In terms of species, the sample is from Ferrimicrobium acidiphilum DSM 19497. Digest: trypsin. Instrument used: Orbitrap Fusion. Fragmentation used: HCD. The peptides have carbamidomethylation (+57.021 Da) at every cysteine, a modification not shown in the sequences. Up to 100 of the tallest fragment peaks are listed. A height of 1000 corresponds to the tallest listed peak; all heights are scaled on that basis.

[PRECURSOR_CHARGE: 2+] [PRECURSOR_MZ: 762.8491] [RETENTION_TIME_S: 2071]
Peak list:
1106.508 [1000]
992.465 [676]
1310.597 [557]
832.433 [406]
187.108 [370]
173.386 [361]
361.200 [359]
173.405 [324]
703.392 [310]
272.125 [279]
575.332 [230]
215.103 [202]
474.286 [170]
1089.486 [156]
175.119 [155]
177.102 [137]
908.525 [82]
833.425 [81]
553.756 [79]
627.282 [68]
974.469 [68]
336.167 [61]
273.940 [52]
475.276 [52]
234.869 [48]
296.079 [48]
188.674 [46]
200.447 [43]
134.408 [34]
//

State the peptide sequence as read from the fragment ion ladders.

In neutral form, the 2+ precursor at m/z 762.8491 has a mass of 1523.684 Da.

y series from the C-terminal end, starting value H2O + H+ (19.018):
y1 175.119: +156.101 = R
y2 361.200: +186.081 = W
y3 474.286: +113.086 = L/I
y4 575.332: +101.046 = T
y5 703.392: +128.060 = Q
y6 832.433: +129.041 = E
y7 992.465: +160.032 = C(+57.02)
y8 1106.508: +114.043 = N
y10 1310.597: +204.089 = a gap, perhaps F + G
Whole peptide (MH+) minus the last y ion: 214.09 = a gap, perhaps D + V

The b ladder begins at 1.007 (a proton) and is read from the N-terminus:
b2 215.103: +214.096 = a gap, perhaps D + V
b3 272.125: +57.022 = G

Joining the ladders at b 272.125 and y 1106.508: 147.07 = F

These singly charged ions give only part of the sequence: <214.096>GFNCEQTLWR. Any L could be I.

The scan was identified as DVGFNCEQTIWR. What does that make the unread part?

214.096: DV, 214.095 by calculation
Peptide mass: 1523.683 Da (calculated).

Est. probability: 0.99
Peaks accounted for: 175.119 [y1], 187.108 [a2], 215.103 [b2], 272.125 [b3], 361.200 [y2], 474.286 [y3], 553.756 [y8^2], 575.332 [y4], 703.392 [y5], 832.433 [y6], 992.465 [y7], 1089.486 [y8-NH3], 1106.508 [y8], 1310.597 [y10]